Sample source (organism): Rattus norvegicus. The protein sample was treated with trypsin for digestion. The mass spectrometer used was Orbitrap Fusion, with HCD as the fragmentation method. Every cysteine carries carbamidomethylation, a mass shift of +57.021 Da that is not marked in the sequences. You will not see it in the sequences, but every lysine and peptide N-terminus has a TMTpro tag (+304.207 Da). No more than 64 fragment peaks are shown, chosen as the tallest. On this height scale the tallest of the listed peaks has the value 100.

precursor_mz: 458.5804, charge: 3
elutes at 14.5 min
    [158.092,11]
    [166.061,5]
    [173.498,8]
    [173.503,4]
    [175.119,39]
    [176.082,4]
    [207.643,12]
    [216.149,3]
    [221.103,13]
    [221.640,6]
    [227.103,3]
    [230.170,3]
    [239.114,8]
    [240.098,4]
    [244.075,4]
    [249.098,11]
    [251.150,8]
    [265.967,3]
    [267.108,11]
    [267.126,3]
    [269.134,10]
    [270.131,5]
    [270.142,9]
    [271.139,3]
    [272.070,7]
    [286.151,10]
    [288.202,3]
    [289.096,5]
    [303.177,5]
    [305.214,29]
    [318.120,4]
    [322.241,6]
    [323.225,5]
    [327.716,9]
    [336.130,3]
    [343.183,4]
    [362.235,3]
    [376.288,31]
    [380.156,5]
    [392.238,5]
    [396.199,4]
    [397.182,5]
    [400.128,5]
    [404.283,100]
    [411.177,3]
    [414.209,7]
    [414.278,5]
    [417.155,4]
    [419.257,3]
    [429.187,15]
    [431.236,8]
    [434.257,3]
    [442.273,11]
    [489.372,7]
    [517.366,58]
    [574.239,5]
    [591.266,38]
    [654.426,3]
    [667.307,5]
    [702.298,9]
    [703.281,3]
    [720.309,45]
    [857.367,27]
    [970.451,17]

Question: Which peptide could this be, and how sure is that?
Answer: VIHECQQR
Probability correct: 0.99

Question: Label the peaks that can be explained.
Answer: 158.092 is y1-NH3 | 175.119 is y1 | 239.114 is internal-HE-CO | 249.098 is internal-HE-H2O | 251.150 is internal-IH | 267.108 is internal-HE | 286.151 is y2-NH3 | 289.096 is internal-CQ | 303.177 is y2 | 305.214 is cleaved tag | 327.716 is b3++ | 376.288 is a1 | 392.238 is b4++ | 404.283 is b1 | 414.209 is y3-NH3 | 417.155 is internal-CQQ | 429.187 is y6++ | 431.236 is y3 | 489.372 is a2 | 517.366 is b2 | 574.239 is y4-NH3 | 591.266 is y4 | 654.426 is b3 | 702.298 is y5-H2O | 703.281 is y5-NH3 | 720.309 is y5 | 857.367 is y6 | 970.451 is y7

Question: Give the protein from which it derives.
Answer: Cullin 2 (Cul2, D4A0H4), residues 262 to 269 (not unique: other genes encoding it, 1).

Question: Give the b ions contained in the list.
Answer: b1, b2, b3 and b4.

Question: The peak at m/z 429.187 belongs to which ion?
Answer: Identity of m/z 429.187: y6++ - the last 6 residues (HECQQR), charge 2+.

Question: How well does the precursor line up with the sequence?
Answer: theoretical_mz=458.5808; error=-0.9 ppm.